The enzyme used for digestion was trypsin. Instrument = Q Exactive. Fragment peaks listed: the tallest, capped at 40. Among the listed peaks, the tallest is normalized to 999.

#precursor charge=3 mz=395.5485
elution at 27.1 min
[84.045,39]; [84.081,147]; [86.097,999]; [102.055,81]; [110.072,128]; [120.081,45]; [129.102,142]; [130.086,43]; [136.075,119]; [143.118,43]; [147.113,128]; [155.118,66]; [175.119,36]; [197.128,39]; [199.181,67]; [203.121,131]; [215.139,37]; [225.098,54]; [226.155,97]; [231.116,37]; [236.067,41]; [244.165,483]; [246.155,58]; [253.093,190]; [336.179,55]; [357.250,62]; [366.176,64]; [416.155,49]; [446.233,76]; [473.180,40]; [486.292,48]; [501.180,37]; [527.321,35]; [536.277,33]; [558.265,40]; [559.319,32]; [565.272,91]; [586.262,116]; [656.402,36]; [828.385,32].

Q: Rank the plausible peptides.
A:
#1 LDHYGIELPK	secure, 99%

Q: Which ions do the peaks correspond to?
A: 86.097 (immonium L/I) | 244.165 (y2) | 253.093 (DH internal) | 84.081 (immonium K-NH3) | 129.102 (y1-H2O) | 110.072 (immonium H) | 147.113 (y1) | 136.075 (immonium Y) | 586.262 (b5) | 226.155 (y2-H2O) | 102.055 (immonium E) | 366.176 (b3) | 357.250 (y3) | 225.098 (DH-CO internal) | 416.155 (DHY internal) | 486.292 (y4) | 130.086 (y1-NH3) | 473.180 (DHYG internal) | 558.265 (a5) | 84.045 (immonium E-H2O) | 656.402 (y6) | 536.277 (y9^2) | 828.385 (b7)